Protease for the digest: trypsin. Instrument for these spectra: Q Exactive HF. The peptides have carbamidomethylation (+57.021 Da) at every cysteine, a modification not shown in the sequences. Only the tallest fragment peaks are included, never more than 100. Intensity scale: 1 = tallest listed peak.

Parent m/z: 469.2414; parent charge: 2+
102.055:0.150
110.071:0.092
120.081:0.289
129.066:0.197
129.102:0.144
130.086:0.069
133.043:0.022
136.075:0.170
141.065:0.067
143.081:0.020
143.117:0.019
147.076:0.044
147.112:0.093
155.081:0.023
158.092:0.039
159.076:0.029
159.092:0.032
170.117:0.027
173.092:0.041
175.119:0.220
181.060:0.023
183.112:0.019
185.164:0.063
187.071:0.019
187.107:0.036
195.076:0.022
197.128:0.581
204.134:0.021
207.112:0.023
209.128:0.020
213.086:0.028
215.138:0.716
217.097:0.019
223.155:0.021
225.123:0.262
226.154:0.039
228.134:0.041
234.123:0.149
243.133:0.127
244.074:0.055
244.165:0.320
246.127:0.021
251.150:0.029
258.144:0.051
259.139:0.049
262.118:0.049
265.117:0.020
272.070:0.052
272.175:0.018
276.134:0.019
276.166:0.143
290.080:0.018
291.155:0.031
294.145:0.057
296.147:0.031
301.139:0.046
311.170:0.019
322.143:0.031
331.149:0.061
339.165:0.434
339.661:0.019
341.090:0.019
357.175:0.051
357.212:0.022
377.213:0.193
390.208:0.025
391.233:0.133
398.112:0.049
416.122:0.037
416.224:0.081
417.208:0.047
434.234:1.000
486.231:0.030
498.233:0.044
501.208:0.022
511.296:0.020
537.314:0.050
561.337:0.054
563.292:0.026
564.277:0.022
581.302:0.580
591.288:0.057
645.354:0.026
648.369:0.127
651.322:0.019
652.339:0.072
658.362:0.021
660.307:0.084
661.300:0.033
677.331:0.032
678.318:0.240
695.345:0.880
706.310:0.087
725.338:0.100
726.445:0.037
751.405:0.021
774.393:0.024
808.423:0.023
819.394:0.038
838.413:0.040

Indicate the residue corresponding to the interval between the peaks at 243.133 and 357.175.
The spacing comes out at 114.042. That corresponds to asparagine (N), residue mass 114.043.

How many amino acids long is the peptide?
8 residues long.

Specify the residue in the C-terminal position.
Arginine (R)

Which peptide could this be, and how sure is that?
ELNFGTTR, 0.99

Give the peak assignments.
y1 (175.119) | y2 (276.166) | y3 (377.213) | y4 (434.234) | y5 (581.302) | y5++ (291.155) | y6 (695.345) | y7 (808.423) | b2 (243.133) | b3 (357.175) | y1-NH3 (158.092) | y2-NH3 (259.139) | y4-H2O (416.224) | y4-NH3 (417.208) | y5-H2O (563.292) | y5-NH3 (564.277) | y6-H2O (677.331) | y6-NH3 (678.318) | y6-NH3++ (339.661) | b2-H2O (225.123) | b3-H2O (339.165) | b4-H2O (486.231) | a1 (102.055) | a2 (215.138) | int(GT-H2O) (141.065) | int(GT) (159.076) | int(LN) (228.134) | int(NF-CO) (234.123) | int(NF) (262.118) | imm F (120.081)